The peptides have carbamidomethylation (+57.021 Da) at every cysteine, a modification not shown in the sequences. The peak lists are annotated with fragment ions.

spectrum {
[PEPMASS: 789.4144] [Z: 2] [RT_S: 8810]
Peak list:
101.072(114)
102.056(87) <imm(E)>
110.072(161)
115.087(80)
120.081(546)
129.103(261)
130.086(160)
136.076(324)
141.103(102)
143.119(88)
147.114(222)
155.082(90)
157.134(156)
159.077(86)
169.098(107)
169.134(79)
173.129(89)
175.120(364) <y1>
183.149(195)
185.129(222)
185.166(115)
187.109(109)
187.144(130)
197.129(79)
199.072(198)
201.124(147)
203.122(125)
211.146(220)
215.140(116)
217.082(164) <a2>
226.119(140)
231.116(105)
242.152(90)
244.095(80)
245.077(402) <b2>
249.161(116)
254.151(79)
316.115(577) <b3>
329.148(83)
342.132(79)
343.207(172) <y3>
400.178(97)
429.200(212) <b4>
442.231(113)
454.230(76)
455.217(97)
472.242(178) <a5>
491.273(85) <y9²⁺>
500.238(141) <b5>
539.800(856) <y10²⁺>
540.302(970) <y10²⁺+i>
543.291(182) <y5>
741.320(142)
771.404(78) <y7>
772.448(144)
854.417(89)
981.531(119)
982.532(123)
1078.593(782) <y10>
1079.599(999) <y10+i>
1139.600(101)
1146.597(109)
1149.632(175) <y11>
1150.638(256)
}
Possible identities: {"N[Deamidated]EALAPPLLDAEPAR": "very strong"}
Elemental formula: C69H112N18O24; Calculated mass: 1576.8097 Da; Precursor mass error: +2.9 ppm; Matched intensity: 49%; Organism: Homo sapiens; Observed mass: 1576.814 Da

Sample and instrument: The sample was prepared from Homo sapiens. Sample conditions: method: Q Exactive, LC-MS/MS. Protease for the digest: trypsin. Dissociation method: HCD.